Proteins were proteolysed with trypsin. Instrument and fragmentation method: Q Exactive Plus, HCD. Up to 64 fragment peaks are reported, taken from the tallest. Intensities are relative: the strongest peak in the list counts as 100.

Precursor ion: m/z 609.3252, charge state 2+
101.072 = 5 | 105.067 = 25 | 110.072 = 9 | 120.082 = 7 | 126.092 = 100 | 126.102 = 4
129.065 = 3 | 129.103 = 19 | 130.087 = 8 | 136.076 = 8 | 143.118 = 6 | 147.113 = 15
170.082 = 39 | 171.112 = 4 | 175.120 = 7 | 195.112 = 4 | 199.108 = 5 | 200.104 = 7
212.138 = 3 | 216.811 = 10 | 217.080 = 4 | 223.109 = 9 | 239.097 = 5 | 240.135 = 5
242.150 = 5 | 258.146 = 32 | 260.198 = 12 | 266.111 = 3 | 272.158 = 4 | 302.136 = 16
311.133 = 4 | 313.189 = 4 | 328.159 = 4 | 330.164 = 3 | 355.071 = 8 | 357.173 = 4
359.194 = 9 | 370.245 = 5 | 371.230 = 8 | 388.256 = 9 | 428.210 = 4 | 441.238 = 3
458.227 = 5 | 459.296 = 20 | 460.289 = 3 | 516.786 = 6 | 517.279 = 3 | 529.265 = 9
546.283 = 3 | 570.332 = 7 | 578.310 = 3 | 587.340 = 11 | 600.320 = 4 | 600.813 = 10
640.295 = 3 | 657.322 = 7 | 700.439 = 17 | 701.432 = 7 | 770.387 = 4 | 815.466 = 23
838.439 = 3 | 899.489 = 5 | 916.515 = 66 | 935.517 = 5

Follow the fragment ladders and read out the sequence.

The 2+ precursor ion, m/z 609.3252, has neutral mass 1216.636 Da.

y ladder, starting at 19.018 for water plus a proton, read from the C-terminus:
y1 147.113: +128.095 = K
y2 260.198: +113.085 = L/I
y3 388.256: +128.058 = Q
y4 459.296: +71.040 = A
y6 700.439: +241.143 = maybe L/I + Q; order not shown
y7 815.466: +115.027 = D
y8 916.515: +101.049 = T
Mass difference, last y ion to MH+: 301.13 = a stretch of undetermined residues

So far the sequence reads [301.13 Da]TD[241.143 Da]AQLK, with masses in place of the unread parts. L is written for L/I.

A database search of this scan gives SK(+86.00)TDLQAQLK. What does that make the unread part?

301.13 Da is SK(+86.00), whose residues add up to 301.127.
241.143 Da is LQ, whose residues add up to 241.143.
Its calculated mass is 1216.630 Da, and the precursor gives 1216.636.

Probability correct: 99%
Peak labels:
- imm(Q), 101.072
- y1-H2O+, 129.103
- y1-NH3+, 130.087
- y1+, 147.113
- y2+, 260.198
- b2+, 302.136
- internal LQA, 313.189
- internal QAQ, 328.159
- internal TDL, 330.164
- internal DLQ, 357.173
- y3-H2O+, 370.245
- y3-NH3+, 371.230
- y3+, 388.256
- internal DLQA, 428.210
- internal TDLQ, 458.227
- y4+, 459.296
- y5-NH3+, 570.332
- precursor-H2O++, 600.320
- precursor-NH3++, 600.813
- y6+, 700.439
- y6+ isotope, 701.432
- y7+, 815.466
- y8-NH3+, 899.489
- y8+, 916.515